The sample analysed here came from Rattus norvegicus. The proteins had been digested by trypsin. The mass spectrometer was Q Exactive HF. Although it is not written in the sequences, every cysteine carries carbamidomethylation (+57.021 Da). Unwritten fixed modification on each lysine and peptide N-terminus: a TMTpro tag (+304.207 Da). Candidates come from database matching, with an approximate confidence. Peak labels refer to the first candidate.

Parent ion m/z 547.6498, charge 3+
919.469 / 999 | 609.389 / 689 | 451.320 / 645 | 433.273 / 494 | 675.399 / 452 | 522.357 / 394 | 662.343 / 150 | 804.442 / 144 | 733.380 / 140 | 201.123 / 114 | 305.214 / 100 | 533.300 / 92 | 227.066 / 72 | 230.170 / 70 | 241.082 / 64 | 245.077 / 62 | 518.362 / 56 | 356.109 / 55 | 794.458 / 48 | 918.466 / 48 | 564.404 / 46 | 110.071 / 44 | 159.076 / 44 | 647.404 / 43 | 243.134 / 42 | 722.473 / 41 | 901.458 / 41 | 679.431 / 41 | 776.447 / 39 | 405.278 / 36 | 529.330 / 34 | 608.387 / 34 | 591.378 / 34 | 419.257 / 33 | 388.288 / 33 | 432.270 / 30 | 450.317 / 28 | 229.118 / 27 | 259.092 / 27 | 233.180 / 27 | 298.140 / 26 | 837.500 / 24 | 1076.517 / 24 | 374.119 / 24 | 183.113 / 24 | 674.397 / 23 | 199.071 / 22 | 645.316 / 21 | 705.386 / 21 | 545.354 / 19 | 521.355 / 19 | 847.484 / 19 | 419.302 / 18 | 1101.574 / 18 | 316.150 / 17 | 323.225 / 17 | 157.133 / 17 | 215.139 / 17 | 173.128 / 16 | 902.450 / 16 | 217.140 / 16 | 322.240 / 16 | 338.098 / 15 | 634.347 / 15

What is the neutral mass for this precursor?
It comes to 1639.928 Da, via (m/z − 1.00728) × 3.

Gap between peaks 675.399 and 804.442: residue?
Subtraction gives 129.043, which matches the residue mass of glutamate (E) (129.043).

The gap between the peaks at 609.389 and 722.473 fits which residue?
The gap equals 113.084 and corresponds to leucine or isoleucine (L/I), which has a residue mass of 113.084.

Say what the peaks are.
451.320	y1 +K
522.357	y2 +A
609.389	y3 +S
722.473	y4 +I
837.500	y5 +D
419.257	y5++
433.273	b1 +Q
675.399	b3 +LE
804.442	b4 +E
919.469	b5 +D
591.378	y3-H2O
529.330	b2-NH3
901.458	b5-H2O
902.450	b5-NH3
1101.574	b7-H2O
405.278	a1
518.362	a2
647.404	a3
776.447	a4
159.076	int. SA
173.128	int. IS-CO
183.113	int. IS-H2O
201.123	int. IS
215.139	int. LE-CO
227.066	int. ED-H2O
229.118	int. DI
241.082	int. EE-H2O
243.134	int. LE
245.077	int. ED
259.092	int. EE
298.140	int. DIS-H2O
316.150	int. DIS
356.109	int. EED-H2O
374.119	int. EED
305.214	whole tag

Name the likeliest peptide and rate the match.
QLEEDISAK
Confidence: 99%
Competing matches: n/a
Likely interfering peptide: NNEALDDLK (3+), giving b2 533.300, y2 564.404, b3 662.343, y3 679.431, b4 733.380, y4 794.458, b7 1076.517